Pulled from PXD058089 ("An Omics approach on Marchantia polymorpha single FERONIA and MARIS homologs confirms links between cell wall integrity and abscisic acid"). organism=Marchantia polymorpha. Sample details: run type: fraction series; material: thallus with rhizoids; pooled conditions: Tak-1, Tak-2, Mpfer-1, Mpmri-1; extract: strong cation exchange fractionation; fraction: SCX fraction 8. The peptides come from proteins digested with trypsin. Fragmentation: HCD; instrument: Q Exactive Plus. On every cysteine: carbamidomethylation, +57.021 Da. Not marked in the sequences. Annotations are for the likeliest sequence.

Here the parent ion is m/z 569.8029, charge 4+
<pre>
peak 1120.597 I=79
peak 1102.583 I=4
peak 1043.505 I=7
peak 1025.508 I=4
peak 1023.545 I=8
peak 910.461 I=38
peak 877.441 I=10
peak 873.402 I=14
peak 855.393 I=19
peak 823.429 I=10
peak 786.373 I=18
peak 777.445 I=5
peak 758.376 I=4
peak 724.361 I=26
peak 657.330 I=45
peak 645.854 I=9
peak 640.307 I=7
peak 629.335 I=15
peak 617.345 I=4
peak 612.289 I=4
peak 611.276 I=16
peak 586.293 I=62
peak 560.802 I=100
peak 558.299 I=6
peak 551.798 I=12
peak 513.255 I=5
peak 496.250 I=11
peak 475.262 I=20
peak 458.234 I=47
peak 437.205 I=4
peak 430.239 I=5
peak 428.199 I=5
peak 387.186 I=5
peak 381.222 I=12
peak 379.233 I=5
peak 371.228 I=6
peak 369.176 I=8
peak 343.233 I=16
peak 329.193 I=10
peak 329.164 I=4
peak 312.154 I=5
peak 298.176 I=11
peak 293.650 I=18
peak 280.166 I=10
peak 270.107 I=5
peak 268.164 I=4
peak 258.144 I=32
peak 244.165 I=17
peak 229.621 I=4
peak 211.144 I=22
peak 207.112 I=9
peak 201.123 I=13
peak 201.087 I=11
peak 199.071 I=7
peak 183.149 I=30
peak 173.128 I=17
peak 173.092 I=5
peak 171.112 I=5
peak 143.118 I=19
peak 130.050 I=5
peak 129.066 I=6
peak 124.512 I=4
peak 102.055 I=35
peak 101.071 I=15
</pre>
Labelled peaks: 244.17: y2 +PK, 381.22: y3 +H, 496.25: y4 +D, 611.28: y5 +D, 724.36: y6 +L, 823.43: y7 +V, 910.46: y8 +S, 1023.55: y9 +L, 1120.60: y10 +P, 560.80: y10^2, 617.35: y11^2 +I, 645.85: y12^2 +G, 329.19: b3 +RTA, 458.23: b4 +E, 229.62: b4^2, 586.29: b5 +Q, 293.65: b5^2, 657.33: b6 +A, 786.37: b7 +E, 873.40: b8 +S, 437.21: b8^2, 1043.51: b10 +LG, 1102.58: y10-H2O, 551.80: y10-H2O^2, 640.31: b6-NH3, 855.39: b8-H2O, 428.20: b8-H2O^2, 1025.51: b10-H2O, 513.26: b10-H2O^2, 430.24: a4, 558.30: a5, 629.34: a6, 758.38: a7, 143.12: internal-LG-CO, 171.11: internal-LG, 173.09: internal-TA, 173.13: internal-SL-CO, 183.15: internal-IP-CO, 201.09: internal-AE, 201.12: internal-SL, 211.14: internal-IP, 258.14: internal-SLG, 268.16: internal-GIP, 280.17: internal-PLS-H2O, 298.18: internal-PLS, 371.23: internal-SLGI, 387.19: internal-ESLG, 101.07: Q immonium, 102.06: E immonium
ID: RTAEQAESLGIPLSVLDDHPK (99%)
PTMs: none
Calculated monoisotopic mass: 2275.1808 Da
Precursor mass error: +0.7 ppm
Intensity explained: 89%
Bond coverage: 17 of 20
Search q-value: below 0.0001
Protein: ribose-5-phosphate isomerase (AXG93_855s1030, A0A176VWL8)
Neutral mass: 2275.182 Da